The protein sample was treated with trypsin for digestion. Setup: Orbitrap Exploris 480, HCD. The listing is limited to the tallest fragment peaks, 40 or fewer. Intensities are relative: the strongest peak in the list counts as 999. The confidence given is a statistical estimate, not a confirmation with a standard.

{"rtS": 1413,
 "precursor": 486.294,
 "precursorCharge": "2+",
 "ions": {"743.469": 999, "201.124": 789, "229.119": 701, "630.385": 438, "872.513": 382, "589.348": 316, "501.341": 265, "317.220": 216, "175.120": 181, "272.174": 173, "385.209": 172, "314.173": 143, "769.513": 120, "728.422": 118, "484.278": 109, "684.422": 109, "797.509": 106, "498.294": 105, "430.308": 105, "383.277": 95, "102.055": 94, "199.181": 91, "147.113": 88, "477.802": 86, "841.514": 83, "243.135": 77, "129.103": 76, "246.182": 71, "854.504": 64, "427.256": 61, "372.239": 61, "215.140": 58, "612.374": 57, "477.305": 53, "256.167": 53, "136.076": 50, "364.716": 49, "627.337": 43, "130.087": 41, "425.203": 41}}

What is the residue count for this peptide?
The peptide has 9 residues.

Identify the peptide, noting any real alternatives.
* VEIEAIAVK [high]

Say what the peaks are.
102.055 = E immonium; 129.103 = y1-H2O; 130.087 = y1-NH3; 147.113 = y1; 201.124 = a2; 215.140 = internal EI-CO; 229.119 = b2; 243.135 = internal EI; 246.182 = y2; 256.167 = internal AIA; 314.173 = internal IEA; 317.220 = y3; 372.239 = y7^2+; 385.209 = internal EAIA; 427.256 = internal IEAI; 430.308 = y4; 501.341 = y5; 612.374 = y6-H2O; 630.385 = y6; 743.469 = y7; 854.504 = y8-H2O; 872.513 = y8
Likely interfering peptide: LLRPFGIR (2+), giving 175.120 = y1; 383.277 = b3; 589.348 = y5; 684.422 = b6; 797.509 = b7